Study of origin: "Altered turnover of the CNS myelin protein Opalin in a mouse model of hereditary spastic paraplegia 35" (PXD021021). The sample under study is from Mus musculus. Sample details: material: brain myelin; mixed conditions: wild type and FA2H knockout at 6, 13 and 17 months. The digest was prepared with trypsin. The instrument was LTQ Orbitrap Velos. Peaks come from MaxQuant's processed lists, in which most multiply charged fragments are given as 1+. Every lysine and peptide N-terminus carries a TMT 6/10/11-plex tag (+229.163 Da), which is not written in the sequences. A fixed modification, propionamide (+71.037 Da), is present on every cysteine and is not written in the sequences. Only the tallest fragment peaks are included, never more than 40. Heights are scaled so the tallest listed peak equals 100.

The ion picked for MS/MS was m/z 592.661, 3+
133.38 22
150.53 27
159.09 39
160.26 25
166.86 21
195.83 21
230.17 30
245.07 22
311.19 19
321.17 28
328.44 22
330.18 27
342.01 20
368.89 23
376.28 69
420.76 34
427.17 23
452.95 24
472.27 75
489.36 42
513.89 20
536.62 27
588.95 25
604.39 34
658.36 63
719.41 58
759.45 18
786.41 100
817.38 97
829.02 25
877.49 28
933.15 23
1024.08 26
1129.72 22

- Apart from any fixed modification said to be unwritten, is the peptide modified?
  No, there is none to report.

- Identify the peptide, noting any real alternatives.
  NQWQLSADDLK
Estimated confidence: near certain

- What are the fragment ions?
  786.41 → b4
472.27 → b2
376.28 → y1
658.36 → b3
719.41 → y4
489.36 → y2
159.09 → imm. W
604.39 → y3
230.17 → whole tag
877.49 → y6

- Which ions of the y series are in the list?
  y1, y2, y3, y4 and y6.

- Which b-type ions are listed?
  b2, b3 and b4.

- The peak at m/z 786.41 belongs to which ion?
  m/z 786.41 is b4: the first 4 residues (NQWQ), charge 1+.